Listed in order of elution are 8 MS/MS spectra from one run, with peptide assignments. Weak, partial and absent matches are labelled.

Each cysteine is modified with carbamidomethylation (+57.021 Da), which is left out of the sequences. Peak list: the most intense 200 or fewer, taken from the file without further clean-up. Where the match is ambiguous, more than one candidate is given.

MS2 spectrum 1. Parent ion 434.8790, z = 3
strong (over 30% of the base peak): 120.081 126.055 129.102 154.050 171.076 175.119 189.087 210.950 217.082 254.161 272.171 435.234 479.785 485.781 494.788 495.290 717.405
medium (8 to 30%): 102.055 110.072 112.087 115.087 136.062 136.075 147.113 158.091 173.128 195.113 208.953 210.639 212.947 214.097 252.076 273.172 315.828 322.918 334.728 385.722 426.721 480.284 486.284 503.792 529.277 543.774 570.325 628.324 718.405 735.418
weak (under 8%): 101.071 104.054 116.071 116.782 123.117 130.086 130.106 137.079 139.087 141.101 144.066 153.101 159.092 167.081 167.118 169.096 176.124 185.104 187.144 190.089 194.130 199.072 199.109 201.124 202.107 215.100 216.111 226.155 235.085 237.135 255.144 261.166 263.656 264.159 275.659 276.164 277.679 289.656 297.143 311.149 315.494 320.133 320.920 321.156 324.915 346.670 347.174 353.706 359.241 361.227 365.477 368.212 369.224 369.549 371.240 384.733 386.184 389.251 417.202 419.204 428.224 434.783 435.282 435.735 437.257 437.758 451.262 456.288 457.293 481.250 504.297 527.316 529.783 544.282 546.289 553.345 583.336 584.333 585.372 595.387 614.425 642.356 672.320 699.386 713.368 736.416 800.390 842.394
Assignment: SEPRPPISS[+79.9663]PR
Match confidence: weak
Also possible: SEPRPPIS[+79.9663]SPR - very weak
The site of the modification is ambiguous.
Organism: Homo sapiens
What each peak is (best match): 102.055 Imm-E, 112.087 Imm-R-NH3, 158.091 y1-NH3, 175.119 y1, 176.124 y1 isotope, 189.087 a2, 190.089 a2 isotope, 199.072 b2-H2O, 217.082 b2, 254.161 y2-H2O, 255.144 y2-NH3, 272.171 y2, 273.172 y2 isotope, 368.212 y7-H3PO4++, 417.202 y7++, 428.224 y4-H3PO4, 494.788 y9-H3PO4++, 495.290 y9-H3PO4++ isotope, 543.774 y9++, 735.418 y7-H3PO4, 736.416 y7-H3PO4 isotope

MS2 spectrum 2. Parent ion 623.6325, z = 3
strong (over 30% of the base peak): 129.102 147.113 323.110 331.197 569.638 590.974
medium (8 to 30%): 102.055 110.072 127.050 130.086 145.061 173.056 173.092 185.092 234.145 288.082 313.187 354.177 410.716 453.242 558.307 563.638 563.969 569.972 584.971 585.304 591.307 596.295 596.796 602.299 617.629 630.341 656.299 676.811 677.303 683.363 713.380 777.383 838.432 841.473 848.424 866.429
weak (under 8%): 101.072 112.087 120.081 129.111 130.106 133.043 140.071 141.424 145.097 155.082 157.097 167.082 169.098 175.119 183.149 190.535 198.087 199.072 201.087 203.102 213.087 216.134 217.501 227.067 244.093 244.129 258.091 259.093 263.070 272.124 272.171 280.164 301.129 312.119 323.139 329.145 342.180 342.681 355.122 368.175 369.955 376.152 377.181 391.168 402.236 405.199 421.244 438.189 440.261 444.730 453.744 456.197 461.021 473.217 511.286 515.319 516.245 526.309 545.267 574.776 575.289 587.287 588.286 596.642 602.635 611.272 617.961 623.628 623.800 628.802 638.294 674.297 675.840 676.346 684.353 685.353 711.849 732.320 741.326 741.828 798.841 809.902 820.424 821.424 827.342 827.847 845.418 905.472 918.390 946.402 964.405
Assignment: ETERAS[+79.9663]PIKM[+15.9949]DLAPSK
Match confidence: very strong
Explained intensity: 44%
Organism: Homo sapiens
Order taken from the database: E1-R4, P7-I8
What each peak is: 102.055 a1, 112.087 Imm-R-NH3, 129.102 y1-H2O, 130.086 y1-NH3, 130.106 y1-H2O isotope, 147.113 y1, 157.097 y3-H2O++, 203.102 a2, 213.087 b2-H2O, 216.134 y2-H2O, 234.145 y2, 313.187 y3-H2O, 331.197 y3, 376.152 int(M[+15.9949]DL), 377.181 b7-H3PO4++, 402.236 y4, 421.244 y8-CH4SO++, 444.730 y8-NH3++, 453.242 y8++, 453.744 y8++ isotope, 515.319 y5, 516.245 b4, 526.309 y10-CH4SO++, 558.307 y10++, 587.287 b5, 588.286 b5 isotope, 590.974 precursor-H3PO4+++, 591.307 precursor-H3PO4+++ isotope, 602.299 precursor-CH4SO+++, 602.635 precursor-CH4SO+++ isotope, 611.272 b10-H2O++, 617.629 precursor-H2O+++, 617.961 precursor-H2O+++ isotope, 623.628 precursor+++, 628.802 b11-H3PO4++, 630.341 y6, 656.299 b6-H3PO4, 713.380 y7-CH4SO, 777.383 y7, 841.473 y8-CH4SO, 866.429 b8-H3PO4, 905.472 y8, 946.402 b8-H2O, 964.405 b8

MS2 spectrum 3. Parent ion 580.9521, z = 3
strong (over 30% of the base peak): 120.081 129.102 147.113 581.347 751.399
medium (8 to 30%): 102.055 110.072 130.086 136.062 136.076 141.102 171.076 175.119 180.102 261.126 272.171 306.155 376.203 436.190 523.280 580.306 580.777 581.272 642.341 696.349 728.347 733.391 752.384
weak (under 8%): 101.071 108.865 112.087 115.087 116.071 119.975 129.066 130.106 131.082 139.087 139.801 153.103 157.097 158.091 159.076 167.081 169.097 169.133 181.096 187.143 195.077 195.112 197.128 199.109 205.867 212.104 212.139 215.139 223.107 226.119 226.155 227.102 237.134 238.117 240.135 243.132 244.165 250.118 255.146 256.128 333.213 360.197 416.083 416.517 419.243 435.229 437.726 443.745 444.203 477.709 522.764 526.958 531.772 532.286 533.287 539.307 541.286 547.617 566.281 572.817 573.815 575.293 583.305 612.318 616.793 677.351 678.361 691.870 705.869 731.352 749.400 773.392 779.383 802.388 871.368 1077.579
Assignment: IM[+15.9949]VHS[+79.9663]PTKPASYSVK
Match confidence: very strong
Explained intensity: 39%
Organism: Homo sapiens
Order taken from the database: I1-M2, H4-K8, P9-A10, S11-Y12, S13-V14
What each peak is: 110.072 Imm-H, 129.102 y1-H2O, 130.086 y1-NH3, 130.106 y1-H2O isotope, 136.076 Imm-Y, 147.113 y1, 197.128 b2-CH4SO, 238.117 int(PAS-H2O), 256.128 int(PAS), 261.126 b2, 333.213 y3, 360.197 b3, 376.203 y7++, 566.281 b5-H3PO4, 573.815 y11-H3PO4++, 583.305 y5, 642.341 y12-H3PO4++, 691.870 y13-H3PO4++, 733.391 y7-H2O, 751.399 y7

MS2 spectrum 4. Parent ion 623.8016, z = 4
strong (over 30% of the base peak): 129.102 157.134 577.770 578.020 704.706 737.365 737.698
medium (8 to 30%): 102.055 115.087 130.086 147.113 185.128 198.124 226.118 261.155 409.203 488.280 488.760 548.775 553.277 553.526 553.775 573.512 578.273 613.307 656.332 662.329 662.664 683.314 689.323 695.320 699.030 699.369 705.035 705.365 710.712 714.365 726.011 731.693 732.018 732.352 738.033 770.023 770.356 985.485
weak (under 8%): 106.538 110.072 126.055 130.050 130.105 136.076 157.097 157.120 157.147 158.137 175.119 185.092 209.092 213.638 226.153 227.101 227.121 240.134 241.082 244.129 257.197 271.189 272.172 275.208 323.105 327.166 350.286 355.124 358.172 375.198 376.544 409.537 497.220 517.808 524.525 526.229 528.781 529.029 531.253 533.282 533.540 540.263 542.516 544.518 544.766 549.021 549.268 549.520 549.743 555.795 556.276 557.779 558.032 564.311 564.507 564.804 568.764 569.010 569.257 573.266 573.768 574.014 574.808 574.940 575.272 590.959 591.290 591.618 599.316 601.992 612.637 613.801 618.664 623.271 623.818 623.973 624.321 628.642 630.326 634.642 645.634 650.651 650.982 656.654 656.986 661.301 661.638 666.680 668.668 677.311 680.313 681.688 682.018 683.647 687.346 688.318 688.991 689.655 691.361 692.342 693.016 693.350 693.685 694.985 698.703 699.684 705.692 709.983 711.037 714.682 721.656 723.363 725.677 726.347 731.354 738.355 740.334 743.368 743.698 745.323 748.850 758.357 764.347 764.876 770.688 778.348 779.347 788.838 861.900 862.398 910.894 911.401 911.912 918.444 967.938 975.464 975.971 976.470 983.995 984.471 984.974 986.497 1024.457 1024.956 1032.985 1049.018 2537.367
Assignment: ALPQT[+79.9663]PRPRSRS[+79.9663]PSSPELNNK
Match confidence: very weak
Also possible: ALPQTPRPRSRS[+79.9663]PSS[+79.9663]PELNNK - very weak; ALPQTPRPRS[+79.9663]RS[+79.9663]PSSPELNNK - very weak; ALPQT[+79.9663]PRPRSRSPSS[+79.9663]PELNNK - very weak
The site of the modification is ambiguous.
What each peak is (best match): 102.055 Imm-E, 129.102 y1-H2O, 130.086 y1-NH3, 130.105 y1-H2O isotope, 147.113 y1, 157.134 a2, 158.137 a2 isotope, 185.128 b2, 244.129 y2-NH3, 261.155 y2, 358.172 y3-NH3, 375.198 y3, 488.280 y4, 577.770 y19++++, 578.020 y19++++ isotope, 578.273 y19++++ 2nd isotope, 599.316 precursor-H3PO4++++, 634.642 y16+++, 662.329 b11-NH3++, 689.323 y12-H2O++, 694.985 y17+++, 695.320 y17+++ isotope, 714.365 y6, 770.023 y19+++, 770.356 y19+++ isotope, 770.688 y19+++ 2nd isotope, 985.485 y9, 986.497 y9 isotope, 1032.985 y17-H2O++

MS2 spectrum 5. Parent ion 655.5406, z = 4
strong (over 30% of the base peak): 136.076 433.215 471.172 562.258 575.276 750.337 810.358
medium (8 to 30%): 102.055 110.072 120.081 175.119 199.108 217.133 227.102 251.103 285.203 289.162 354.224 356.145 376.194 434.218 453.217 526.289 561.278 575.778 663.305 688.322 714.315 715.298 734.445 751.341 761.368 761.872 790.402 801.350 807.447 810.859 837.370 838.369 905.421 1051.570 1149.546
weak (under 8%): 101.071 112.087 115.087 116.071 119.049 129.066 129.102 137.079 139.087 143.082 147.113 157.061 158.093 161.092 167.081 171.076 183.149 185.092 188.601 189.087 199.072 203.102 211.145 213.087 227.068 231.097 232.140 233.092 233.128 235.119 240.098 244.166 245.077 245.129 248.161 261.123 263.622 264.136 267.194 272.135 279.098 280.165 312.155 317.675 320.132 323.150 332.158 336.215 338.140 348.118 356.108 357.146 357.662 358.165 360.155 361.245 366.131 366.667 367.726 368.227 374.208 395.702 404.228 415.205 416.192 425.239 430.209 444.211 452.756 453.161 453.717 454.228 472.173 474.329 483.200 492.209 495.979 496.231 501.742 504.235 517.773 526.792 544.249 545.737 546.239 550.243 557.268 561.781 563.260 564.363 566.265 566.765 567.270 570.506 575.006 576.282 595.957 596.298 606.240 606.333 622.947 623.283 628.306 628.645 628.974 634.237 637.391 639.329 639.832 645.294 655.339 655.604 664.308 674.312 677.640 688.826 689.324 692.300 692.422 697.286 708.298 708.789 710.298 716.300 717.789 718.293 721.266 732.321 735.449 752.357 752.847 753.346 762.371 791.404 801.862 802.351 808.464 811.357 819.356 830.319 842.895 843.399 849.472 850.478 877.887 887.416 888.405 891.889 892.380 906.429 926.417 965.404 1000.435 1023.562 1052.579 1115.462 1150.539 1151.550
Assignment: RKS[+79.9663]PLQDPFPEEDYSSTEGSGGR
Match confidence: very strong
Explained intensity: 79%
Organism: Homo sapiens
Order taken from the database: R1-K2, S3-Q6, P10-E11
What each peak is: 101.071 Imm-Q, 102.055 Imm-E, 112.087 Imm-R-NH3, 120.081 Imm-F, 136.076 Imm-Y, 137.079 Imm-Y isotope, 158.093 y1-NH3, 161.092 int(ST-CO), 171.076 int(ST-H2O), 175.119 y1, 183.149 int(PL-CO), 185.092 int(DP-CO), 188.601 y4++, 189.087 int(ST), 199.108 int(PE-CO), 203.102 int(TE-CO), 211.145 int(PL), 213.087 int(DP), 217.133 int(PF-CO), 227.068 int(ED-H2O), 227.102 int(PE), 231.097 int(TE), 232.140 y2, 233.092 int(YS-H2O), 245.077 int(ED), 245.129 int(PF), 251.103 int(YS), 264.136 b6+++, 267.194 b2-H2O, 272.135 y3-NH3, 279.098 int(DY), 285.203 b2, 289.162 y3, 323.150 y7-H2O++, 332.158 y7++, 348.118 int(DYS-H2O), 354.224 b3-H3PO4, 356.145 int(PEE), 357.146 int(PEE) isotope, 360.155 int(DPF), 366.131 int(DYS), 366.667 y8-H2O++, 376.194 y4, 395.702 b6++, 404.228 b7-H3PO4++, 415.205 y5-H2O, 416.192 y5-NH3, 433.215 y5, 434.218 y5 isotope, 444.211 b7-H2O++, 452.756 b8-H3PO4++, 453.161 int(DYSS), 453.217 b7++, 453.717 b7++ isotope, 454.228 int(PLQD), 471.172 int(PEED), 472.173 int(PEED) isotope, 492.209 y10-NH3++, 501.742 b8++, 526.289 b9-H3PO4++, 526.792 b9-H3PO4++ isotope, 544.249 y6-H2O, 562.258 y6, 563.260 y6 isotope, 564.363 b5-H3PO4, 566.265 b9-H2O++, 566.765 b9-H2O++ isotope, 567.270 b9-H2O++ 2nd isotope, 575.276 b9++, 575.778 b9++ isotope, 576.282 b9++ 2nd isotope, 634.237 int(PEEDY), 639.329 b11-H3PO4++, 639.832 b11-H3PO4++ isotope, 645.294 y7-H2O, 663.305 y7, 664.308 y7 isotope, 688.322 b11++, 688.826 b11++ isotope, 689.324 b11++ 2nd isotope, 692.422 b6-H3PO4, 715.298 int(PFPEED), 716.300 int(PFPEED) isotope, 721.266 int(PEEDYS), 732.321 y8-H2O, 750.337 y8, 751.341 y8 isotope, 752.847 b12++, 753.346 b12++ isotope, 761.368 b13-H3PO4++, 761.872 b13-H3PO4++ isotope, 762.371 b13-H3PO4++ 2nd isotope, 790.402 b6, 791.404 b6 isotope, 801.350 b13-H2O++, 807.447 b7-H3PO4, 810.358 b13++, 810.859 b13++ isotope, 811.357 b13++ 2nd isotope, 819.356 y9-H2O, 837.370 y9, 838.369 y9 isotope, 842.895 b14-H3PO4++, 843.399 b14-H3PO4++ isotope, 887.416 b7-H2O, 888.405 b7-NH3, 891.889 b14++, 905.421 b7, 906.429 b7 isotope, 1000.435 y10, 1051.570 b9-H3PO4, 1052.579 b9-H3PO4 isotope, 1115.462 y11, 1149.546 b9

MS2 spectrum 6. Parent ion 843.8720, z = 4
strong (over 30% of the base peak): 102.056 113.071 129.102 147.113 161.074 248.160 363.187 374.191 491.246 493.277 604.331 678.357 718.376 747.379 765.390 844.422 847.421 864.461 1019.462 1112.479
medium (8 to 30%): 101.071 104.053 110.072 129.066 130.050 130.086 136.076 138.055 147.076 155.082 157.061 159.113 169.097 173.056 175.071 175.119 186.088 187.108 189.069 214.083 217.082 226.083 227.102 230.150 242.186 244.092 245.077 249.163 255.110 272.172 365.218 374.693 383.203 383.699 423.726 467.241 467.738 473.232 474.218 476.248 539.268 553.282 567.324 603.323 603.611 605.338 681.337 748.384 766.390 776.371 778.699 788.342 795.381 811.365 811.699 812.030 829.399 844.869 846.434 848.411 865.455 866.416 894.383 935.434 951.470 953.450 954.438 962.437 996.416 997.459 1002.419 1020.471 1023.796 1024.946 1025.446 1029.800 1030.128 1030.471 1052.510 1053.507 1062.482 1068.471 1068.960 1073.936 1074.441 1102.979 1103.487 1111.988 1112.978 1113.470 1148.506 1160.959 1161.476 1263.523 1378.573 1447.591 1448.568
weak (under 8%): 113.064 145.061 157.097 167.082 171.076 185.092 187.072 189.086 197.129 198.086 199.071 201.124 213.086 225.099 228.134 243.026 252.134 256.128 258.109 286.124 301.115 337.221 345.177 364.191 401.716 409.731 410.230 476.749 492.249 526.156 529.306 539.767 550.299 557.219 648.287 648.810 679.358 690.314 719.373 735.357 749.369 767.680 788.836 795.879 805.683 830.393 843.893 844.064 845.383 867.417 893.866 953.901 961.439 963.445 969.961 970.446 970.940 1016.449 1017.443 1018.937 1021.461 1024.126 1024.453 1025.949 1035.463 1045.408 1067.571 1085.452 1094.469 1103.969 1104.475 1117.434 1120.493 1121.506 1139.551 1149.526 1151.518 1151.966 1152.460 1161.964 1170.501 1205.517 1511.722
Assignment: GMPPGLQGQSVSSGSSEIKS[+79.9663]DDEGDENLQDTK
Match confidence: moderate
Also possible: GMPPGLQGQSVSSGSS[+79.9663]EIKSDDEGDENLQDTK - very weak; GMPPGLQGQSVSSGS[+79.9663]SEIKSDDEGDENLQDTK - very weak
The site of the modification is ambiguous.
Organism: Homo sapiens
What each peak is (best match): 101.071 Imm-Q, 102.056 Imm-E, 104.053 Imm-M, 129.102 y1-H2O, 130.086 y1-NH3, 145.061 int(SG), 147.076 int(SS-CO), 147.113 y1, 155.082 int(PG), 157.061 int(SS-H2O), 159.113 int(SV-CO), 161.074 a2, 169.097 int(SV-H2O), 173.056 int(GD), 175.071 int(SS), 186.088 int(QG), 187.072 int(EG), 187.108 int(SV), 189.069 b2, 189.086 int(SE-CO), 199.071 int(SE-H2O), 217.082 int(SE), 226.083 int(EN-H2O), 228.134 int(NL), 230.150 y2-H2O, 242.186 int(IK), 244.092 int(EN), 245.077 int(DE), 248.160 y2, 249.163 y2 isotope, 252.134 int(PPG), 286.124 b3, 345.177 y3-H2O, 363.187 y3, 364.191 y3 isotope, 365.218 int(PPGL), 473.232 y4-H2O, 474.218 y4-NH3, 491.246 y4, 492.249 y4 isotope, 493.277 int(PPGLQ), 526.156 int(KS[+79.9663]DD), 550.299 int(PPGLQG), 553.282 b6, 604.331 y5, 605.338 y5 isotope, 681.337 b7, 718.376 y6, 719.373 y6 isotope, 788.342 y14-H3PO4++, 788.836 y14-H3PO4++ isotope, 829.399 y7-H2O, 847.421 y7, 848.411 b9-H2O, 866.416 b9, 867.417 b9 isotope, 893.866 y15++, 935.434 b10-H2O, 953.450 b10, 962.437 y8, 963.445 y8 isotope, 1002.419 y9-NH3, 1019.462 y9, 1020.471 y9 isotope, 1024.946 y19-H3PO4++, 1025.446 y19-H3PO4++ isotope, 1025.949 y19-H3PO4++ 2nd isotope, 1045.408 y18++, 1052.510 b11, 1053.507 b11 isotope, 1068.471 y20-H3PO4++, 1073.936 y19++, 1074.441 y19++ isotope, 1111.988 y21-H3PO4++, 1117.434 y20++, 1139.551 b12, 1148.506 y10, 1151.966 y21-H2O++, 1152.460 y21-H2O++ isotope, 1160.959 y21++, 1263.523 y11, 1378.573 y12, 1447.591 y13-H3PO4

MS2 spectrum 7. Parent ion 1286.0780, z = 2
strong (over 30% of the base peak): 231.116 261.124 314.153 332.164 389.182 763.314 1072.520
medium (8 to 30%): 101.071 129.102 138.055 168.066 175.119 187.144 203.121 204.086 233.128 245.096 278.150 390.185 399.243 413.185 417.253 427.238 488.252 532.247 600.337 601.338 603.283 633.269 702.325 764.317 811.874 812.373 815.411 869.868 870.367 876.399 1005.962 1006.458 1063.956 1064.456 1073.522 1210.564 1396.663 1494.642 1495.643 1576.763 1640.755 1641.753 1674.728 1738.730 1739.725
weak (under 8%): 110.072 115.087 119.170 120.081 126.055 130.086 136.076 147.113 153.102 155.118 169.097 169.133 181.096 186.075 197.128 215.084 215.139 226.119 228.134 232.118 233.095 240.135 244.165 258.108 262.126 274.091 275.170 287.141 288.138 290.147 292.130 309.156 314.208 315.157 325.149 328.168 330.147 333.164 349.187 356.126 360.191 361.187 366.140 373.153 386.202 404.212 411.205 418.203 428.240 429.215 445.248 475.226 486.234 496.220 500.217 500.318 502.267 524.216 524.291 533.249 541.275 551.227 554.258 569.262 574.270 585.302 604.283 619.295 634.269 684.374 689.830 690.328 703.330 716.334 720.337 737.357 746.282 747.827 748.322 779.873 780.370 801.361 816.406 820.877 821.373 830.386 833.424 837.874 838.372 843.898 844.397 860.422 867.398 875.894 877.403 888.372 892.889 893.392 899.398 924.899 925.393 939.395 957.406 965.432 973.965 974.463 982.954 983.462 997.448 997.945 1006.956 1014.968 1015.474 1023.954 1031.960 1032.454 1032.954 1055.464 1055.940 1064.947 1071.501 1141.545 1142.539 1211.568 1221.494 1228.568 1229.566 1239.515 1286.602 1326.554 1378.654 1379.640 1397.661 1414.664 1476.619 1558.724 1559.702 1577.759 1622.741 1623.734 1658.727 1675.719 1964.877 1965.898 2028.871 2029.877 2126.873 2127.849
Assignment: VMTIPYQPM[+15.9949]PASS[+79.9663]PVICAGGQDR
Match confidence: strong
Explained intensity: 67%
Organism: Homo sapiens
Order taken from the database: V1-M2, P5-Q7, P8-M9, P10-A11, P14-V15
What each peak is: 101.071 Imm-Q, 136.076 Imm-Y, 169.097 int(PA), 169.133 int(PV-CO), 175.119 y1, 187.144 int(TI-CO), 197.128 int(PV), 203.121 a2, 215.084 int(MT-H2O), 215.139 int(TI), 226.119 int(QP), 231.116 b2, 232.118 b2 isotope, 233.095 int(MT), 233.128 int(PY-CO), 245.096 int(PM[+15.9949]), 261.124 int(PY), 262.126 int(PY) isotope, 290.147 y2, 292.130 int(YQ), 314.153 b3-H2O, 315.157 b3-H2O isotope, 332.164 b3, 333.164 b3 isotope, 373.153 int(QPM[+15.9949]), 389.182 int(PYQ), 390.185 int(PYQ) isotope, 413.185 int(PM[+15.9949]PA), 417.253 a4, 418.203 y3, 427.238 b4-H2O, 428.240 b4-H2O isotope, 445.248 b4, 475.226 y4, 486.234 int(PYQP), 500.217 int(PM[+15.9949]PAS), 502.267 int(IPYQ), 524.291 b5-H2O, 532.247 y5, 533.249 y5 isotope, 603.283 y6, 604.283 y6 isotope, 633.269 int(PYQPM[+15.9949]), 634.269 int(PYQPM[+15.9949]) isotope, 746.282 y7-NH3, 747.827 y14++, 748.322 y14++ isotope, 763.314 y7, 764.317 y7 isotope, 815.411 b7-H2O, 820.877 y16-H3PO4++, 821.373 y16-H3PO4++ isotope, 833.424 b7, 837.874 y16-CH4SO++, 838.372 y16-CH4SO++ isotope, 869.868 y16++, 870.367 y16++ isotope, 876.399 y8, 877.403 y8 isotope, 924.899 y17-H2O++, 925.393 y17-H2O++ isotope, 1014.968 y19-H3PO4++, 1015.474 y19-H3PO4++ isotope, 1031.960 y19-CH4SO++, 1032.454 y19-CH4SO++ isotope, 1032.954 y19-CH4SO++ 2nd isotope, 1063.956 y19++, 1064.456 y19++ isotope, 1071.501 y20-H3PO4++, 1072.520 y10, 1073.522 y10 isotope, 1141.545 y11-H3PO4, 1142.539 y11-H3PO4 isotope, 1228.568 b11-NH3, 1229.566 b11-NH3 isotope, 1239.515 y11, 1326.554 y12, 1396.663 y14-H3PO4, 1397.661 y14-H3PO4 isotope, 1476.619 y14-H2O, 1494.642 y14, 1495.643 y14 isotope, 1640.755 y16-H3PO4, 1641.753 y16-H3PO4 isotope, 1674.728 y16-CH4SO, 1675.719 y16-CH4SO isotope, 1738.730 y16, 1739.725 y16 isotope

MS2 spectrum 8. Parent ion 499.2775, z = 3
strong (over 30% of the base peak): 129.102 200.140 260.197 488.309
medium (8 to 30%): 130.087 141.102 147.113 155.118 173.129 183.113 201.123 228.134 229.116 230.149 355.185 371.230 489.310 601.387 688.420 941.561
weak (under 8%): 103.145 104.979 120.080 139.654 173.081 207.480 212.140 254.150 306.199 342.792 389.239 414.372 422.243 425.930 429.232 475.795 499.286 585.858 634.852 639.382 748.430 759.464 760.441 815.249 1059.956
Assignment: NITKS[+79.9663]LASLVEIK
Match confidence: strong
Also possible: NIT[+79.9663]KSLASLVEIK - very weak
The site of the modification is ambiguous.
Explained intensity: 78%
Organism: Homo sapiens
Order taken from the database: N1-I2, T3-L6
What each peak is (best match): 129.102 y1-H2O, 130.087 y1-NH3, 147.113 y1, 173.129 int(SL-CO), 183.113 int(SL-H2O), 200.140 a2, 201.123 int(SL), 212.140 int(TK-H2O), 228.134 b2, 229.116 int(VE), 230.149 int(TK), 260.197 y2, 371.230 y3-H2O, 389.239 y3, 429.232 int(SLVE), 488.309 y4, 489.310 y4 isotope, 585.858 y11-H3PO4++, 601.387 y5, 634.852 y11++, 639.382 b6-H3PO4, 688.420 y6, 759.464 y7, 941.561 y9-H3PO4

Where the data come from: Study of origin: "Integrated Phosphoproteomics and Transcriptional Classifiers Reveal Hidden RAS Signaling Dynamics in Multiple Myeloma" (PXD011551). Origin (species): Homo sapiens. Conditions of this sample: health: multiple myeloma; strain: MM.1S; extract: phosphopeptide enrichment (Fe3+-IMAC). Proteins were cut into peptides with trypsin. The peptide ions were fragmented by HCD; the mass spectrometer was Q Exactive Plus.